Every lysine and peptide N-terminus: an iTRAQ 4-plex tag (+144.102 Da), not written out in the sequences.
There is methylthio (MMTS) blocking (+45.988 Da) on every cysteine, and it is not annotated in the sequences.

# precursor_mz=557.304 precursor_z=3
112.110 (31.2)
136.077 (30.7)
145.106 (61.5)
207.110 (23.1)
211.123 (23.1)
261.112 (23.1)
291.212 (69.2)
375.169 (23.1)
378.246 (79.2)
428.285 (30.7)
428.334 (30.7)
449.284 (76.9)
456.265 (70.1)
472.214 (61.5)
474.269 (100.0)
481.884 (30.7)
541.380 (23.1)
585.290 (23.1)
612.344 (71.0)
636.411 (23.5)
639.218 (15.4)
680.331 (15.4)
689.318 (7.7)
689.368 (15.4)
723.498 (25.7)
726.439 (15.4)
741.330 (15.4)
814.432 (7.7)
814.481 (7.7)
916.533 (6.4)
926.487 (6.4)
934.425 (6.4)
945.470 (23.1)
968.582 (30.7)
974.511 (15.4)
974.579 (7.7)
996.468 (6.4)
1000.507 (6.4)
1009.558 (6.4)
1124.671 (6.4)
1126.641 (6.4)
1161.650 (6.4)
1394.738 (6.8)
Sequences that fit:
1. DLTPPYNIYASK: 0.99
Modified residues: only the fixed ones; Elemental formula: C72[13C]6H120N16[15N]2O22; Explained intensity: 50%; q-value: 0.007; Protein match: Desiccation-related protein PCC13-62-like protein (COLO4_23383, A0A1R3IH37); Protein positions: 148-159; Neutral mass: 1668.890 Da
What each peak is: 136.077 [imm. Y] | 291.212 [y1] | 378.246 [y2] | 449.284 [y3] | 456.265 [b3-H2O] | 472.214 [int. PPYN] | 474.269 [b3] | 612.344 [y4] | 945.470 [b7]

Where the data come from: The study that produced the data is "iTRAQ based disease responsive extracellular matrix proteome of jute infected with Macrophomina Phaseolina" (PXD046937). The biological material was derived from Corchorus olitorius. Sample details: run type: fraction series; material: seedling extracellular matrix; extract: CaCl2-extracted cell wall proteins; itraq mix: uninfected control (114), Macrophomina phaseolina infected 24 h (115), 48 h (116), 96 h (117); fraction: SCX fraction 2. Digestion of the proteins employed trypsin. Analysis was carried out on TripleTOF 6600.